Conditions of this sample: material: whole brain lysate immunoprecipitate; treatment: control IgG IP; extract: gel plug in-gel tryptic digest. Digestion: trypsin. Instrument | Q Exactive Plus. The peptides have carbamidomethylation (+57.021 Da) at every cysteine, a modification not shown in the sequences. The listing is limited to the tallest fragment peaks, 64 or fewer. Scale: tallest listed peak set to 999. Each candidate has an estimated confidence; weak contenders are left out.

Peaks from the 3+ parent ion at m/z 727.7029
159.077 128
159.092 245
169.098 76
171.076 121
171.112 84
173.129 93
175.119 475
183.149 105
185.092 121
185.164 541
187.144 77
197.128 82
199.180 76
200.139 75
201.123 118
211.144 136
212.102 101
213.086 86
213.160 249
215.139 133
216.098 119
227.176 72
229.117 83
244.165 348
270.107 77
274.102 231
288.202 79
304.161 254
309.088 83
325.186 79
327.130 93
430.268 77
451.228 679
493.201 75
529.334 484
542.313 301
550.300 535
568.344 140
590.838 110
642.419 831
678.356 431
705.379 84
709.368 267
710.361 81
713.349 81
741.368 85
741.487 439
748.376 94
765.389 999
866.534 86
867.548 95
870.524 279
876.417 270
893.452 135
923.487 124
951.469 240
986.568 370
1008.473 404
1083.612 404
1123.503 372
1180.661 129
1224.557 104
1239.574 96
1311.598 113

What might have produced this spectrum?
KTSLVIVESTDDQSQVFER
Confidence: 99%

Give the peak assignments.
b3(2+) (159.092), int SL-CO (173.129), y1 (175.119), int LV-CO (185.164), int SL (201.123), int LV (213.160), int QS (216.098), int VE (229.117), y2 (304.161), b4 (430.268), y3 (451.228), b5 (529.334), y4 (550.300), b6 (642.419), y5 (678.356), b7 (741.487), y6 (765.389), b8 (870.524), y15(2+) (876.417), y7 (893.452), y8 (1008.473), y9 (1123.503), y10 (1224.557), y11 (1311.598)